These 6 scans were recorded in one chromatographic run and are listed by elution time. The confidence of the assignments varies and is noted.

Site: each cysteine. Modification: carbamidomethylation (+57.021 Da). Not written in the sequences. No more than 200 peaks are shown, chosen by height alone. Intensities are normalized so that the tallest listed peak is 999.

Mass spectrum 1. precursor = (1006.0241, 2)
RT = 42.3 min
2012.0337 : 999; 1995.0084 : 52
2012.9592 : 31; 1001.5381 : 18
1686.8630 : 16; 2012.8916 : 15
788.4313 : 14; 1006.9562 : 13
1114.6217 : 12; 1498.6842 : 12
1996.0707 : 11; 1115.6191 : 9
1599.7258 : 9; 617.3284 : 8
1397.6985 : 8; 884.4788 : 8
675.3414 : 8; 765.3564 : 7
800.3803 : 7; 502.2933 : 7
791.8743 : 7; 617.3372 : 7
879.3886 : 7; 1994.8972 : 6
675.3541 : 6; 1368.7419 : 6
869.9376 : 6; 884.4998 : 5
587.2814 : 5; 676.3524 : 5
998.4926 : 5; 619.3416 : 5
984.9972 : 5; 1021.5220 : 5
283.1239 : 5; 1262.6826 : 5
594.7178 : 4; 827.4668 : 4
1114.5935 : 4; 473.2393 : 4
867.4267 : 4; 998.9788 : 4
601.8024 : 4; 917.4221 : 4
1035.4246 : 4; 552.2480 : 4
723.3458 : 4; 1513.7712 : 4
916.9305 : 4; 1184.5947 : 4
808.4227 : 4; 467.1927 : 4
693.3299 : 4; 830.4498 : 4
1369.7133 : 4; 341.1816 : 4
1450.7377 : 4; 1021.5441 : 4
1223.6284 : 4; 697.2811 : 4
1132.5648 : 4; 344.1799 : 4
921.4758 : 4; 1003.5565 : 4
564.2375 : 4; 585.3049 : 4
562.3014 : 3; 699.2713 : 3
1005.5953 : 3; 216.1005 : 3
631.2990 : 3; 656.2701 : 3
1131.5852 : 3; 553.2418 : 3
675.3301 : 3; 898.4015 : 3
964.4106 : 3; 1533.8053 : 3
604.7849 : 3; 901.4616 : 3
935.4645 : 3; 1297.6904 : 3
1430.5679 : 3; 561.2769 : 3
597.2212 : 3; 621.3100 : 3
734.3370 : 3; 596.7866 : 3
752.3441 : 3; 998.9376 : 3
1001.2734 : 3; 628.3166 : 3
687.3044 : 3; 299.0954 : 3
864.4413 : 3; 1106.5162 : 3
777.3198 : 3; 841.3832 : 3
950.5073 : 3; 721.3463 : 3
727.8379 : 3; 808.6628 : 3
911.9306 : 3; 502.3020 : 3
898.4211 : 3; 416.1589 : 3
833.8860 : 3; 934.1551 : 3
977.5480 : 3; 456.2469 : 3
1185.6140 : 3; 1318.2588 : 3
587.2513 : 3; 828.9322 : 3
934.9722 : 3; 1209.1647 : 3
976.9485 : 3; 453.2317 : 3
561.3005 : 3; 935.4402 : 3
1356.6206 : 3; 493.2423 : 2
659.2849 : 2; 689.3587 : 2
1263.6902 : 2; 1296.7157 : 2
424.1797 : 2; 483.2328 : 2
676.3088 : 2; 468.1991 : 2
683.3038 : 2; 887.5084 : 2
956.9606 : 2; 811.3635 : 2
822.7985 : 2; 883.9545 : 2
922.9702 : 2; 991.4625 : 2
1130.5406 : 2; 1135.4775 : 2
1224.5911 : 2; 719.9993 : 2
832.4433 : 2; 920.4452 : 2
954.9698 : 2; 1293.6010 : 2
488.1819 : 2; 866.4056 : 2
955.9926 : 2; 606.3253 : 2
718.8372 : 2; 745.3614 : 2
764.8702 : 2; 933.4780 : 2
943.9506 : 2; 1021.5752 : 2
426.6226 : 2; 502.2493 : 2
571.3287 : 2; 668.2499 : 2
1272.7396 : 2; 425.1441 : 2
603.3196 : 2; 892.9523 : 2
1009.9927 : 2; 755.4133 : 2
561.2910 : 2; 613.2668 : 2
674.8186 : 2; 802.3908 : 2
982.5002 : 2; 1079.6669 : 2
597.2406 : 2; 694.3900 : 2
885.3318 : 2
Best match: TKNENYFLNVLNNQATK
Probability correct: 0.60
Next best: another sequence or form, probability 0.40
Precursor neutral mass: 2010.034 Da
Peak assignments: 561.3005: y_5+; 675.3414: y_6+; 788.4313: y_7+; 887.5084: y_8+; 1001.5381: y_9+; 1114.6217: y_10+; 473.2393: b_4+; 587.2814: b_5+; 1223.6284: b_10+; 1450.7377: b_12+; 879.3886: b_7-H2O+; 1106.5162: b_9-H2O+; 1115.6191: y_10+ isotope

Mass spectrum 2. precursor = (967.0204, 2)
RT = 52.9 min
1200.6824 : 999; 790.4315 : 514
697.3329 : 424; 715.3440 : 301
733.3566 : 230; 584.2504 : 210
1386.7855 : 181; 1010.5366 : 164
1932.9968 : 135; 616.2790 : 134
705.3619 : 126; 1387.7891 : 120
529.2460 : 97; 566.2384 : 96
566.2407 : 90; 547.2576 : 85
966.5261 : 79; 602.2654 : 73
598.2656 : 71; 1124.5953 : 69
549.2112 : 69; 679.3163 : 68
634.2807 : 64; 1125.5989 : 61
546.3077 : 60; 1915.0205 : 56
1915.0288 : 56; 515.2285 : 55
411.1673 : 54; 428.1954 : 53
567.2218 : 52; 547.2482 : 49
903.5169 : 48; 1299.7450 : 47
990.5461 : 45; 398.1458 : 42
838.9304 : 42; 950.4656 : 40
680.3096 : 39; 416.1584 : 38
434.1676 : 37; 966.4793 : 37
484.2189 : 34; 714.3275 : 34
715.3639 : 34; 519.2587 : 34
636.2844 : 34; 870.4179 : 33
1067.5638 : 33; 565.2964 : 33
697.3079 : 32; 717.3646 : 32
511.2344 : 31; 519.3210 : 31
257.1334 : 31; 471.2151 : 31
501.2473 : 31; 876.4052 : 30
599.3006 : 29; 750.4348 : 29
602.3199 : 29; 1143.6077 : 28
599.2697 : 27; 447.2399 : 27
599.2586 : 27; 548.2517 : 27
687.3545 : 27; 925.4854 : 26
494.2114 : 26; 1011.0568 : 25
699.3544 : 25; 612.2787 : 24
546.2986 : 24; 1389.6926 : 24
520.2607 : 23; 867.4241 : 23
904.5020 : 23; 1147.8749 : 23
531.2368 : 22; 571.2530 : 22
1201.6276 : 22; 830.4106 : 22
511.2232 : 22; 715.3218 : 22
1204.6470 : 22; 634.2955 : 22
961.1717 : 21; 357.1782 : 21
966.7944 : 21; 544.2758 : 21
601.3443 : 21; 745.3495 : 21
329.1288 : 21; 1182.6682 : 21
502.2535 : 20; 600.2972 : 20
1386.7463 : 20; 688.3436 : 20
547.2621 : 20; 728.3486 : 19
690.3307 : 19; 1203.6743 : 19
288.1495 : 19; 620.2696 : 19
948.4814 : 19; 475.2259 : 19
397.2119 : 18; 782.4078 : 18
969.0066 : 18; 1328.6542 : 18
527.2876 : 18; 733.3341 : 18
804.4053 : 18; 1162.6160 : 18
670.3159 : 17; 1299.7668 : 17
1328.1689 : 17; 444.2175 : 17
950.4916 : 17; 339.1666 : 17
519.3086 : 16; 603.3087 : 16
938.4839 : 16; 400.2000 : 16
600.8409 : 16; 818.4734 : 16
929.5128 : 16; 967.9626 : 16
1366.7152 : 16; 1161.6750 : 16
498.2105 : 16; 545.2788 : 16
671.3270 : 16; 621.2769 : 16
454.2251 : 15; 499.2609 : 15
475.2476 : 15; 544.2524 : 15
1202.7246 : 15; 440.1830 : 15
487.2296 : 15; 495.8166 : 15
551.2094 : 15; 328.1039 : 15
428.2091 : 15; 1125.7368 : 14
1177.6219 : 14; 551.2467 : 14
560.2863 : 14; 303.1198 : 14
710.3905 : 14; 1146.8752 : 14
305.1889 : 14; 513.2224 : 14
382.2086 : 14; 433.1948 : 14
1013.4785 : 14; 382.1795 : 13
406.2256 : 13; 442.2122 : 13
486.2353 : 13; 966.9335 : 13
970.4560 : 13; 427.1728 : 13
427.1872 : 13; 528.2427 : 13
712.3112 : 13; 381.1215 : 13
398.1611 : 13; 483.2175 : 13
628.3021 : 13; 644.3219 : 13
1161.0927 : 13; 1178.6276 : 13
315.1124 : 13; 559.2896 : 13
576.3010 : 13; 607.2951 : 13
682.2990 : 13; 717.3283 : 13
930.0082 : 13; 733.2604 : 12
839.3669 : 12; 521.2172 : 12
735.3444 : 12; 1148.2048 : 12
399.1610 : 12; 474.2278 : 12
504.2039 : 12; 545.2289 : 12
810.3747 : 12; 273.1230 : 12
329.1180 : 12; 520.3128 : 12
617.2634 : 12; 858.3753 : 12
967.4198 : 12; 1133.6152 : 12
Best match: GMASSISVPISIPSSLTGTK
Probability correct: 0.90
PTMs: none | Precursor neutral mass: 1932.026 Da
Peak assignments: 406.2256: y_4+; 519.3210: y_5+; 790.4315: y_8+; 903.5169: y_9+; 990.5461: y_10+; 1200.6824: y_12+; 600.8409: y_12++; 1299.7450: y_13+; 1386.7855: y_14+; 750.4348: y_15++; 434.1676: b_5+; 547.2576: b_6+; 634.2807: b_7+; 733.3566: b_8+; 830.4106: b_9+; 1143.6077: b_12+; 1182.6682: y_12-H2O+; 929.5128: y_19-H2O++; 329.1288: b_4-H2O+; 416.1584: b_5-H2O+; 529.2460: b_6-H2O+; 616.2790: b_7-H2O+; 715.3440: b_8-H2O+; 925.4854: b_10-H2O+; 519.2587: a_6+; 705.3619: a_8+; 520.2607: a_6+ isotope; 601.3443: y_12++ isotope; 930.0082: y_19-H2O++ isotope; 1387.7891: y_14+ isotope

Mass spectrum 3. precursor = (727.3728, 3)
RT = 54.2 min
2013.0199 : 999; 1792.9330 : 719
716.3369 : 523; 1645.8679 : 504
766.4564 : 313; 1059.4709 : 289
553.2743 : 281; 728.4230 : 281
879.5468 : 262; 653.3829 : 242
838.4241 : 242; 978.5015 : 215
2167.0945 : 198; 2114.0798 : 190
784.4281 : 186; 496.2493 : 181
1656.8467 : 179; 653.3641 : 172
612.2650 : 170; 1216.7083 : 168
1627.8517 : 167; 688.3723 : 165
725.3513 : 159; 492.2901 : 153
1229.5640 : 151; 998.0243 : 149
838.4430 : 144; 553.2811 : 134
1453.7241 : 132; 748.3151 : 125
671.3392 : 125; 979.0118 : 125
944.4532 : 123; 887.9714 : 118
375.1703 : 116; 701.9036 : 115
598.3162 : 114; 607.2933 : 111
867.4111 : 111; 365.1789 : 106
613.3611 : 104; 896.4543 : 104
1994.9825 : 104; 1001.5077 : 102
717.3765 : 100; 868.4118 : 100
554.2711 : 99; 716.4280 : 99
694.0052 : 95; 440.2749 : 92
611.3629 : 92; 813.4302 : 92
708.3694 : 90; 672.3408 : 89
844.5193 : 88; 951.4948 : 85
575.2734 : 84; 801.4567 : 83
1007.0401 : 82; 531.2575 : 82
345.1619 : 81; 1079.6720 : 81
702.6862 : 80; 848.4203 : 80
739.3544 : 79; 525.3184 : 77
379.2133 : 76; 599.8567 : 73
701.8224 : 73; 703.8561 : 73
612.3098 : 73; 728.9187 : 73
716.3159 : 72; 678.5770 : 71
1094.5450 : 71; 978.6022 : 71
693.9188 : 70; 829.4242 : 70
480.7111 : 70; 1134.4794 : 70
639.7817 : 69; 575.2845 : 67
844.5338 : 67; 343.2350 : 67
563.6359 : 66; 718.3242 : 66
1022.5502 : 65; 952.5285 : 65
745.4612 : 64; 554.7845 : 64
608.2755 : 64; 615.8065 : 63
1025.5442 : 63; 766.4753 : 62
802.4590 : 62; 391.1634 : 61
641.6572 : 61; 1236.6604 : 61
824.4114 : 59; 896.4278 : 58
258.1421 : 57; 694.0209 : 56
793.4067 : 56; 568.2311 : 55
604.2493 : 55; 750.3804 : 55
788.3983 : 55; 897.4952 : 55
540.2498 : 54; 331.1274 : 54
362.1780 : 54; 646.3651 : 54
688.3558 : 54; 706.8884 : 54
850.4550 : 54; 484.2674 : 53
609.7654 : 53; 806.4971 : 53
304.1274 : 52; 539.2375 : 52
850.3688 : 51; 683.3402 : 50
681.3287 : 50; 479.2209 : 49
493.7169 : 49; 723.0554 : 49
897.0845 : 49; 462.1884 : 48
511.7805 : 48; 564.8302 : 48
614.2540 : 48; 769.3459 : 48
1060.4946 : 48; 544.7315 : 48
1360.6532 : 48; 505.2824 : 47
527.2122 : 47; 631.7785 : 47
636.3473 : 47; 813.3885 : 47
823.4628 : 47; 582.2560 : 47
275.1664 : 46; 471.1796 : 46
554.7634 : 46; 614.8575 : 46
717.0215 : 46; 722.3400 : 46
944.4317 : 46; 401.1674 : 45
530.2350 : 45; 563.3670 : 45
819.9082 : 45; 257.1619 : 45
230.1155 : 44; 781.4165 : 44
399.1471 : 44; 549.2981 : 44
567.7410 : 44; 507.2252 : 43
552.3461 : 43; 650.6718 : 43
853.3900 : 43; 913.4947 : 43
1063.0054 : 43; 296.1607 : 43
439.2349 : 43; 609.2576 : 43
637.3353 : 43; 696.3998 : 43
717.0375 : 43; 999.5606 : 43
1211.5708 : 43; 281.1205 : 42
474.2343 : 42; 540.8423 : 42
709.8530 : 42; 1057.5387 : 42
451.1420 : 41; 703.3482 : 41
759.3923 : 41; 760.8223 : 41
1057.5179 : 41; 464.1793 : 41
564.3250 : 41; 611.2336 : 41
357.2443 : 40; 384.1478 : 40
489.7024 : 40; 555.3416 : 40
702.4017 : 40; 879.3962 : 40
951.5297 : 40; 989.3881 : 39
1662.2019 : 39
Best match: LLNPGDEVIAVDDLYGGTYR
Probability correct: 0.99
PTMs: none | Precursor neutral mass: 2179.097 Da
Peak assignments: 439.2349: y_3+; 496.2493: y_4+; 553.2743: y_5+; 716.3369: y_6+; 829.4242: y_7+; 944.4532: y_8+; 1059.4709: y_9+; 530.2350: y_9++; 1229.5640: y_11+; 739.3544: b_7+; 838.4241: b_8+; 951.5297: b_9+; 1022.5502: b_10+; 1236.6604: b_12+; 1627.8517: b_15+; 479.2209: y_4-NH3+; 1211.5708: y_11-H2O+; 722.3400: b_7-NH3+

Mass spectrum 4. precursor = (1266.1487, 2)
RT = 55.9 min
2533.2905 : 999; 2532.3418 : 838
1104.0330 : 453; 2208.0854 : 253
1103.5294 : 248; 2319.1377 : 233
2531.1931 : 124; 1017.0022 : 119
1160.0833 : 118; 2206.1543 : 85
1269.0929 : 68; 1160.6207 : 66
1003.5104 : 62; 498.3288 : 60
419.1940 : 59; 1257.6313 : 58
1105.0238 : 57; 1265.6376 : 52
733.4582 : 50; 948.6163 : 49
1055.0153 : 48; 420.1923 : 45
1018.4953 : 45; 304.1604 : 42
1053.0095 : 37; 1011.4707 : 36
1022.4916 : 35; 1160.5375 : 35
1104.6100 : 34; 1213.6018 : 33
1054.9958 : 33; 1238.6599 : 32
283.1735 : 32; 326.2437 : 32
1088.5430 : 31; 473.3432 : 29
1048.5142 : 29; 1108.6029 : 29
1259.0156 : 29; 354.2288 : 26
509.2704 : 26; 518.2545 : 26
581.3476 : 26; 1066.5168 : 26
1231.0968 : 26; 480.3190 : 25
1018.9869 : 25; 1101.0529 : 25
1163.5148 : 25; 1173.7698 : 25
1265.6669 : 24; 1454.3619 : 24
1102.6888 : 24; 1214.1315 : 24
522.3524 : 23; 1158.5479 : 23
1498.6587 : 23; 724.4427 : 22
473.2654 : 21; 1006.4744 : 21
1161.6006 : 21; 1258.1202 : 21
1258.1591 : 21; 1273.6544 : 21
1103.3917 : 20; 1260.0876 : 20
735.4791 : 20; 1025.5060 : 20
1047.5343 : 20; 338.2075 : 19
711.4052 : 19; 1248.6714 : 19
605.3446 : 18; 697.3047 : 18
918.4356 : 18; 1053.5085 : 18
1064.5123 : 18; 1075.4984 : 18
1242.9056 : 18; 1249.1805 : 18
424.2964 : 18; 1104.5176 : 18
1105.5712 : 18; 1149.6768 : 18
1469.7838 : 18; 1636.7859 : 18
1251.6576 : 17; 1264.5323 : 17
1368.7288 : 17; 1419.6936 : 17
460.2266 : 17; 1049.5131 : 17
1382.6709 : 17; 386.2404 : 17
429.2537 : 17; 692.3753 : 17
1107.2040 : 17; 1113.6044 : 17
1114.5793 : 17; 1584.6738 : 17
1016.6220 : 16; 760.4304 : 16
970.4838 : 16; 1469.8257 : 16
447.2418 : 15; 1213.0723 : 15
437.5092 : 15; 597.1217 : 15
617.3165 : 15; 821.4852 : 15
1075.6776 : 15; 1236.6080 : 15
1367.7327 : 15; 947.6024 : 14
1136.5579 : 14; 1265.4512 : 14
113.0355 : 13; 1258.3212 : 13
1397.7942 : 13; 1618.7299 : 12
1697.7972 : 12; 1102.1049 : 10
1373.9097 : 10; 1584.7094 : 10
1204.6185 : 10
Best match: LVLPGPGVTISDFTSGTNSAVVDER
Probability correct: 0.90
PTMs: none | Precursor neutral mass: 2530.283 Da
Peak assignments: 304.1604: y_2+; 419.1940: y_3+; 518.2545: y_4+; 617.3165: y_5+; 1382.6709: y_13+; 1584.7094: y_15+; 1697.7972: y_16+; 1055.0153: y_21++; 1103.5294: y_22++; 2319.1377: y_23+; 1160.0833: y_23++; 326.2437: b_3+; 480.3190: b_5+; 733.4582: b_8+; 947.6024: b_10+; 1016.6220: b_11-H2O+; 1257.6313: precursor-NH3++; 1104.0330: y_22++ isotope

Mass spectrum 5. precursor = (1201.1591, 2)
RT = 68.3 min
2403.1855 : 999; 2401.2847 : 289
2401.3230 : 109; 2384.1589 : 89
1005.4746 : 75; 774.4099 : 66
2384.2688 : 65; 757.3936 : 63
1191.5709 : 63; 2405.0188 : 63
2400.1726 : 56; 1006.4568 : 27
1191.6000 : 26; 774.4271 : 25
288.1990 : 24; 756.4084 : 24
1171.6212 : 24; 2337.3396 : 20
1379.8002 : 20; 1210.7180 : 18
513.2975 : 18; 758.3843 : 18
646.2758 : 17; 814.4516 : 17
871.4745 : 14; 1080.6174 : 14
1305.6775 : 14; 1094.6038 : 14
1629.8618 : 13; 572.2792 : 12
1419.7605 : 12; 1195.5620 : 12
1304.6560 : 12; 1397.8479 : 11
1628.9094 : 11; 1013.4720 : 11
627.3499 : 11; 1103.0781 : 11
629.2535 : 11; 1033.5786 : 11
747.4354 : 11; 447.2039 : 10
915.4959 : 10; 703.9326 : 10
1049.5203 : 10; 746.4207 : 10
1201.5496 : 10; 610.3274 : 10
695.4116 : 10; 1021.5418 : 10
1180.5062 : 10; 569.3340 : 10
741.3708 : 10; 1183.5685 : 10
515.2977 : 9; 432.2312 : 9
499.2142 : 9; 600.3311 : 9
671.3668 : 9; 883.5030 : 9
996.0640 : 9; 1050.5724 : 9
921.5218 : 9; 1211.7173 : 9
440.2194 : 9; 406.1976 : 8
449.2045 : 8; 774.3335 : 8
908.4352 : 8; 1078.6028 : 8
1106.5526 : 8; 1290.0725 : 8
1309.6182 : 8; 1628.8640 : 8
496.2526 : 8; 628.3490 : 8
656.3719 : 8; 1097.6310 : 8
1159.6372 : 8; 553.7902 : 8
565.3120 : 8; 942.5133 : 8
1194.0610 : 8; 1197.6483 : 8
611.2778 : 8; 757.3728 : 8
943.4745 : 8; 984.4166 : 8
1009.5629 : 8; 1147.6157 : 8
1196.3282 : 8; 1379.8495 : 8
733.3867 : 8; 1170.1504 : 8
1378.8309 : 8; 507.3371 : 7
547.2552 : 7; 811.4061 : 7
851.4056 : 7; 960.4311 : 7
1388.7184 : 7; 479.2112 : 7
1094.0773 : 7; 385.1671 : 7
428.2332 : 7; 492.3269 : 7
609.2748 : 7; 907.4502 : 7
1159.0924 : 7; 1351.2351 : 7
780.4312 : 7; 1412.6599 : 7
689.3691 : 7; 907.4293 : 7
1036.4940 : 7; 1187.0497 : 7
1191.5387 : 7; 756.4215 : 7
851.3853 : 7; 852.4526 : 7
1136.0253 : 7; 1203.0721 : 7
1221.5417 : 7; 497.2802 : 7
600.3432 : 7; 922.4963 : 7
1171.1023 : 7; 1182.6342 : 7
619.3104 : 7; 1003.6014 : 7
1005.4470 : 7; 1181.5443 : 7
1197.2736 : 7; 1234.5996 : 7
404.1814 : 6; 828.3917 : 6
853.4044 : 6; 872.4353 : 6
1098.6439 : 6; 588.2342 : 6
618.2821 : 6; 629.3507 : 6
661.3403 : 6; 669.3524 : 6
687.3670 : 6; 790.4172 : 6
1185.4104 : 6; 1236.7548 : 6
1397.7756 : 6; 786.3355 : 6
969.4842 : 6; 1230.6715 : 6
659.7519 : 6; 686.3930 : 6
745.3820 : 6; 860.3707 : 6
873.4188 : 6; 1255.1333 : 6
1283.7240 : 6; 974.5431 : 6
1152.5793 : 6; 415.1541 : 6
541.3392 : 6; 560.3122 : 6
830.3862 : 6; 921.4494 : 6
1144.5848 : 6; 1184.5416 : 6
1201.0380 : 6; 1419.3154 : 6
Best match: TLLANNFPIIISVPTMLDPM[+15.9949]GK
Probability correct: 0.45
Next best: TLLANNFPIIISVPTM[+15.9949]LDPMGK, probability 0.40
Precursor neutral mass: 2400.304 Da
Peak assignments for the leading candidate: 908.4352: y_8+; 1005.4746: y_9+; 1191.5709: y_11+; 1304.6560: y_12+; 814.4516: y_15++; 1094.0773: y_20++; 513.2975: b_5+; 627.3499: b_6+; 774.4099: b_7+; 871.4745: b_8+; 1097.6310: b_10+; 1210.7180: b_11+; 610.3274: b_6-NH3+; 756.4084: b_7-H2O+; 757.3936: b_7-NH3+; 1080.6174: b_10-NH3+; 1378.8309: b_13-H2O+; 1379.8002: b_13-NH3+; 746.4207: a_7+; 2401.2847: precursor+; 628.3490: b_6+ isotope; 629.3507: b_6+ 2nd isotope; 1098.6439: b_10+ isotope; 1211.7173: b_11+ isotope

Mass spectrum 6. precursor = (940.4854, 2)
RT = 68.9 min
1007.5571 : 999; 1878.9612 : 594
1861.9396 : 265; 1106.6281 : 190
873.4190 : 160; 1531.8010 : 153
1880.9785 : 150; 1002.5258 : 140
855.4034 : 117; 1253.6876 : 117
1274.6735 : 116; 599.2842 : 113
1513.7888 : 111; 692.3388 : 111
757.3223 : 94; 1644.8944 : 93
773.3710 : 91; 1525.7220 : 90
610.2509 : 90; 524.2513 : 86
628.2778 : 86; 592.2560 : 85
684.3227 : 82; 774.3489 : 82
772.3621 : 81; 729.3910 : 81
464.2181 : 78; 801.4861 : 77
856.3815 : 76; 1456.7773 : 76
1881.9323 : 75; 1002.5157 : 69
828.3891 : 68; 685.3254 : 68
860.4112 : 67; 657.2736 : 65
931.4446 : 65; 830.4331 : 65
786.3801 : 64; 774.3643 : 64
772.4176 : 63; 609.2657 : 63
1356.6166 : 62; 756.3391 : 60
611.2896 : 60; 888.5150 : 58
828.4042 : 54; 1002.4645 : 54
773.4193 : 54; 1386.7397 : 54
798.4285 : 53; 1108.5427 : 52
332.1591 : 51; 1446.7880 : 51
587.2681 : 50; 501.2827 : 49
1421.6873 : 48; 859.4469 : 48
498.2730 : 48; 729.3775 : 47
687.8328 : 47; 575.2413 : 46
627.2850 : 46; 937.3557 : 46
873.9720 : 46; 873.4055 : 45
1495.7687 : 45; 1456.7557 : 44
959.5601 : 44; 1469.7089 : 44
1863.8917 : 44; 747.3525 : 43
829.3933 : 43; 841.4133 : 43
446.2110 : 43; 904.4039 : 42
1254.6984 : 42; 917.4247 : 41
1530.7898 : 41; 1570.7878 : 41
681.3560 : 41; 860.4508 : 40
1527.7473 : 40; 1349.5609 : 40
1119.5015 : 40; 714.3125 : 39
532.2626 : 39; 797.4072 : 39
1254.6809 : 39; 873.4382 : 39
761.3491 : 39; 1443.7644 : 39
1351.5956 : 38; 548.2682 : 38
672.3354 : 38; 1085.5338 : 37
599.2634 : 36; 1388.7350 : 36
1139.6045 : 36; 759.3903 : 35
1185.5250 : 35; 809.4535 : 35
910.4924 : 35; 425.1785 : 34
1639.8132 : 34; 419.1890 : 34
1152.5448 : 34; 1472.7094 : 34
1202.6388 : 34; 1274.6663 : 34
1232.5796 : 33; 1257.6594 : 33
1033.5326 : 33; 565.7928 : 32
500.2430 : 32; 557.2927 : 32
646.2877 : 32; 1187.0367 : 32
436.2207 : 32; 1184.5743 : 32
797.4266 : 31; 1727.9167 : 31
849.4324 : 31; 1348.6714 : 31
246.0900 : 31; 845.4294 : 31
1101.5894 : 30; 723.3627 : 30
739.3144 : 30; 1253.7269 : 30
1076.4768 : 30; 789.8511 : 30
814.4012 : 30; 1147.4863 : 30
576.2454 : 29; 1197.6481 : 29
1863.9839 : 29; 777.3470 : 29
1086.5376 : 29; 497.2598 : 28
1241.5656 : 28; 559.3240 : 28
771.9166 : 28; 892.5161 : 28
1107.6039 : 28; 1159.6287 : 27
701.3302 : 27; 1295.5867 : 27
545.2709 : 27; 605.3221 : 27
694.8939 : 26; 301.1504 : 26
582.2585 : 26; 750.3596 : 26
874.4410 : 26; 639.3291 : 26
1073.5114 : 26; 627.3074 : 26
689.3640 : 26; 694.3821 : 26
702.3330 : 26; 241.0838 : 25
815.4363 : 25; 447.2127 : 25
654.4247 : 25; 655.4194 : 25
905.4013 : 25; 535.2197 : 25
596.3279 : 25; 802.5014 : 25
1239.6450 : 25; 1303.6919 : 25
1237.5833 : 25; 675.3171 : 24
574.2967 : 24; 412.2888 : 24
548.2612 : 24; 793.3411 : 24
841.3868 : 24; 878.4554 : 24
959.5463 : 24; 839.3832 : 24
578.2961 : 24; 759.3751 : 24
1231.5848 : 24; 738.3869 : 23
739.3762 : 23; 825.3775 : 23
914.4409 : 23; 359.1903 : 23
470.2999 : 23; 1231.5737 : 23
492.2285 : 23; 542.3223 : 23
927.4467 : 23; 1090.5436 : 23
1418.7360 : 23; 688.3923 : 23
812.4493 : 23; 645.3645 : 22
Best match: YSVNYFVPIGLEGFFK
Probability correct: 0.99
PTMs: none | Precursor neutral mass: 1878.956 Da
Peak assignments: 498.2730: y_4+; 627.3074: y_5+; 797.4072: y_7+; 910.4924: y_8+; 1007.5571: y_9+; 1106.6281: y_10+; 1253.6876: y_11+; 1530.7898: y_13+; 815.4363: y_14++; 464.2181: b_4+; 627.2850: b_5+; 774.3489: b_6+; 873.4190: b_7+; 723.3627: y_6-NH3+; 1513.7888: y_13-NH3+; 332.1591: b_3-H2O+; 446.2110: b_4-H2O+; 609.2657: b_5-H2O+; 610.2509: b_5-NH3+; 756.3391: b_6-H2O+; 757.3223: b_6-NH3+; 855.4034: b_7-H2O+; 856.3815: b_7-NH3+; 1421.6873: b_13-H2O+; 436.2207: a_4+; 599.2842: a_5+; 301.1504: int. SVN; 524.2513: int. VNYF; 447.2127: b_4-H2O+ isotope; 1254.6809: y_11+ isotope; 1254.6984: y_11+ isotope

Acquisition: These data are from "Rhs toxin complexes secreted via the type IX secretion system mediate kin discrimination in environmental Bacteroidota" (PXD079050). Species sampled: Chryseobacterium nematophagum. The proteins were cleaved with trypsin. Spectra from timsTOF HT.